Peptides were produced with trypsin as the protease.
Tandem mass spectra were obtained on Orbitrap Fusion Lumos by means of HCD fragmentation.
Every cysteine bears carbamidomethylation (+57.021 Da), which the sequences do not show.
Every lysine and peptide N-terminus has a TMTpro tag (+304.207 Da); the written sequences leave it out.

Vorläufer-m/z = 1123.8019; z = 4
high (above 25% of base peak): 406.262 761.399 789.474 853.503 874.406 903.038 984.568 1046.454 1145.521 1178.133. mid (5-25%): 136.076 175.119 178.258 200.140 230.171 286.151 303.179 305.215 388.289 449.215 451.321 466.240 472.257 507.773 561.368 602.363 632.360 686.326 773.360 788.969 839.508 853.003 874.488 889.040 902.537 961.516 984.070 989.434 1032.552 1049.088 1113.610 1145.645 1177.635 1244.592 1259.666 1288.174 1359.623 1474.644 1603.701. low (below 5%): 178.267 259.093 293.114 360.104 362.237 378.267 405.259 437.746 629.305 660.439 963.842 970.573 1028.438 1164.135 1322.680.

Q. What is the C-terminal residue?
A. Residue: arginine (R).

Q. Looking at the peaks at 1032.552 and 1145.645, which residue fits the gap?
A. The peaks are 113.093 apart, matching leucine or isoleucine (L/I) with residue mass 113.084.

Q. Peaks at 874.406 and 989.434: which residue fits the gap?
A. Delta = 115.028; match: aspartate (D) (residue mass 115.027).

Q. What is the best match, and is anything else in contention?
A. TPEELSAIKQVYEEEYGSNLEDDVVGDTSGYYQR - 99%

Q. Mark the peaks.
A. 1046.454 = y9, 903.038 = b11²⁺, 1145.521 = y10, 406.262 = b1, 874.406 = y7, 853.503 = b10²⁺, 789.474 = b9²⁺, 1178.133 = b15²⁺, 984.568 = b12²⁺, 761.399 = b4, 1113.610 = b14²⁺, 1049.088 = b13²⁺, 989.434 = y8, 466.240 = y3, 686.326 = y5, 773.360 = y6, 175.119 = y1, 1032.552 = b7, 136.076 = imm(Y), 1244.592 = y11, 1259.666 = b16²⁺, 874.488 = b5, 632.360 = b3, 561.368 = KQ internal, 1288.174 = b17²⁺, 305.215 = cleaved tag, 1603.701 = y14, 1359.623 = y12, 1145.645 = b8, 1474.644 = y13, 303.179 = y2, 961.516 = b6, 449.215 = y3-NH3, 286.151 = y2-NH3, 629.305 = y4, 293.114 = YE internal, 1028.438 = y9-H2O, 378.267 = a1, 259.093 = EE internal, 360.104 = EDD internal, 660.439 = KQV internal, 1322.680 = b18-H2O²⁺

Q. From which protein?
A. Annexin A5 (Anxa5, P48036), residues 116 to 149.

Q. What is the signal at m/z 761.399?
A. The ion b4 accounts for m/z 761.399: the first 4 residues (TPEE), charge 1+.

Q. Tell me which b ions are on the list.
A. b1, b3, b4, b5, b6, b7, b8, b9, b10, b11, b12, b13, b14, b15, b16 and b17.